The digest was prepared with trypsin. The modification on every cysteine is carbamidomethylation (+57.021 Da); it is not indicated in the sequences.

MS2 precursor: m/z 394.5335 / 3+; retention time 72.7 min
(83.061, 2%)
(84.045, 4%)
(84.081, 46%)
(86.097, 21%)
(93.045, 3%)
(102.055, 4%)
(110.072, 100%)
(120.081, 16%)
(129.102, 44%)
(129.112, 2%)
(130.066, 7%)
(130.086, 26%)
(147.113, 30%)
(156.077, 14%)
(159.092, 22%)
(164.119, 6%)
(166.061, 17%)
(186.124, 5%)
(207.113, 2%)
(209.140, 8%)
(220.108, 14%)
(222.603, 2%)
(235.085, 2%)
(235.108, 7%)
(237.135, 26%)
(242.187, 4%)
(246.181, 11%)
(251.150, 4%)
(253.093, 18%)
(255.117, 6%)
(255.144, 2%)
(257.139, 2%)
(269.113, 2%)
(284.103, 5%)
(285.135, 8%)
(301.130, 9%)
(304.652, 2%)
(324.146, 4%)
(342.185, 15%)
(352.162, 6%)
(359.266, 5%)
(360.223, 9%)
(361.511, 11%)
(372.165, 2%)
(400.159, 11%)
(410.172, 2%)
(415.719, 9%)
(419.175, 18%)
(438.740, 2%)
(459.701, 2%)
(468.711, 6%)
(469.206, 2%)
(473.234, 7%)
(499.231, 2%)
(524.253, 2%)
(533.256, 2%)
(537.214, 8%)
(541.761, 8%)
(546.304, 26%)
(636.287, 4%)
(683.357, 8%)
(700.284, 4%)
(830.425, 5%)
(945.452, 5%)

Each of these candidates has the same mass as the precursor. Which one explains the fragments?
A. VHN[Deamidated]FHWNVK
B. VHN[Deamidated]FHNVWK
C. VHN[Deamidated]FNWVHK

Choose A, VHN[Deamidated]FHWNVK. The b and y ion matches total 16 for A, 13 for B and 11 for C.

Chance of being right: 99%
Ion assignments:
| m/z | ion |
|---|---|
| 110.072 | imm. H |
| 84.081 | imm. K-NH3 |
| 129.102 | y1-H2O |
| 147.113 | y1 |
| 130.086 | y1-NH3 |
| 546.304 | y4 |
| 237.135 | b2 |
| 159.092 | imm. W |
| 253.093 | int. HN[Deamidated] |
| 120.081 | imm. F |
| 342.185 | y5++ |
| 400.159 | int. HN[Deamidated]F |
| 361.511 | y8+++ |
| 246.181 | y2 |
| 360.223 | y3 |
| 415.719 | y6++ |
| 301.130 | int. WN |
| 541.761 | y8++ |
| 209.140 | a2 |
| 683.357 | y5 |
| 285.135 | int. FH |
| 473.234 | y7++ |
| 352.162 | b3 |
| 468.711 | b7++ |
| 830.425 | y6 |
| 945.452 | y7 |
| 324.146 | int. HW |
| 636.287 | b5 |
| 257.139 | int. FH-CO |
| 499.231 | b4 |
| 459.701 | b7-H2O++ |